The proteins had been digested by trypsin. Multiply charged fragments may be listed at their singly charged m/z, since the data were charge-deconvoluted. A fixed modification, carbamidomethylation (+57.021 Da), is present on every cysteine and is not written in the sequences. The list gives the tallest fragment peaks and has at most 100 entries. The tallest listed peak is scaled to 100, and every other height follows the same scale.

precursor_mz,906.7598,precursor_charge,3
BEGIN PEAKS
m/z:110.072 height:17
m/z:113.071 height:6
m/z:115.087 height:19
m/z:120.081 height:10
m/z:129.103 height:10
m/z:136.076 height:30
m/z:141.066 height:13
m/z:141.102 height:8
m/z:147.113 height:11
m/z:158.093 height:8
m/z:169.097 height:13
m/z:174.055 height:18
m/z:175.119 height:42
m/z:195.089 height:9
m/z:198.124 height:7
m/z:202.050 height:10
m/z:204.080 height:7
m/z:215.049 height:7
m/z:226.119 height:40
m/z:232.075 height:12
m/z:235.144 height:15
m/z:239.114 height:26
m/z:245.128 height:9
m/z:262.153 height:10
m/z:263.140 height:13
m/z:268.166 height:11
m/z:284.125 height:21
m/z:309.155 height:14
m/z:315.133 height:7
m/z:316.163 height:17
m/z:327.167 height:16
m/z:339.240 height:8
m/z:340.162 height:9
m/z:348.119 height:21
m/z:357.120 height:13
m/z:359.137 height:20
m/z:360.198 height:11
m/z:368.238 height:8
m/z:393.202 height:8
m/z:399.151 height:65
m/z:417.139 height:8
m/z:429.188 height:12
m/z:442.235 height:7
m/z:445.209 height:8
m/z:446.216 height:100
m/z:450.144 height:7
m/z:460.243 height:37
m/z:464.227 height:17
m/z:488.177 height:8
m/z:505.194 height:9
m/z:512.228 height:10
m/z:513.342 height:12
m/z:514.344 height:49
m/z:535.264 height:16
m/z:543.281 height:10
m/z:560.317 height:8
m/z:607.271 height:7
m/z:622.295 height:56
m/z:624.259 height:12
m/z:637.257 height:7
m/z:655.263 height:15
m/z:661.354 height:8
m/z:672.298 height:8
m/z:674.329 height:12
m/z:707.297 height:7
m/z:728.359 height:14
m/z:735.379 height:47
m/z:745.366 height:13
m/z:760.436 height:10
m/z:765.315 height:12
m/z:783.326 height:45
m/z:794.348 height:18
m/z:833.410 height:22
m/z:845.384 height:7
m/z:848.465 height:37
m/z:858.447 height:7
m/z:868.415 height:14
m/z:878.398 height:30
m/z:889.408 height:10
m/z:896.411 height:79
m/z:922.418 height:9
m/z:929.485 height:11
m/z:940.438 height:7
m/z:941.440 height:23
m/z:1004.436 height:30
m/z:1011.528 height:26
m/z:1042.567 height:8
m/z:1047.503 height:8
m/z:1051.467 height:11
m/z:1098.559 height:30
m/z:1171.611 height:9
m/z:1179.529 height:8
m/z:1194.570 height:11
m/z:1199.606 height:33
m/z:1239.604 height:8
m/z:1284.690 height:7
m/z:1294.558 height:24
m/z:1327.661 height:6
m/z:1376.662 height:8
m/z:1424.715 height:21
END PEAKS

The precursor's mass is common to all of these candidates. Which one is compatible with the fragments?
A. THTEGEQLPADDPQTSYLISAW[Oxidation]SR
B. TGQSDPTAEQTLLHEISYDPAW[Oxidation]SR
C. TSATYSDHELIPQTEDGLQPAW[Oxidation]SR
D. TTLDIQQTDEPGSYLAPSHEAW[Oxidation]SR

Option: A; peptide: THTEGEQLPADDPQTSYLISAW[Oxidation]SR.

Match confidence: strong
Interpreted peaks: y1+ = 175.119; y2+ = 262.153; y3+ = 464.227; y4+ = 535.264; y5+ = 622.295; y6+ = 735.379; y7+ = 848.465; y8+ = 1011.528; y9+ = 1098.559; y10+ = 1199.606; y11+ = 1327.661; y12+ = 1424.715; b2+ = 239.114; b3+ = 340.162; b6+ = 655.263; b7+ = 783.326; b8+ = 896.411; b11+ = 1179.529; b12+ = 1294.558; y1-NH3+ = 158.093; y3-H2O+ = 446.216; b6-H2O+ = 637.257; b7-H2O+ = 765.315; b8-H2O+ = 878.398; a8+ = 868.415; internal-PA-CO = 141.102; internal-PA = 169.097; internal-PQ-CO = 198.124; internal-PQ = 226.119; internal-PAD = 284.125; internal-PQT-H2O = 309.155; internal-GEQ = 315.133; internal-PQT = 327.167; internal-PADD = 399.151; internal-PADDPQ = 624.259; Imm-H = 110.072; Imm-Y = 136.076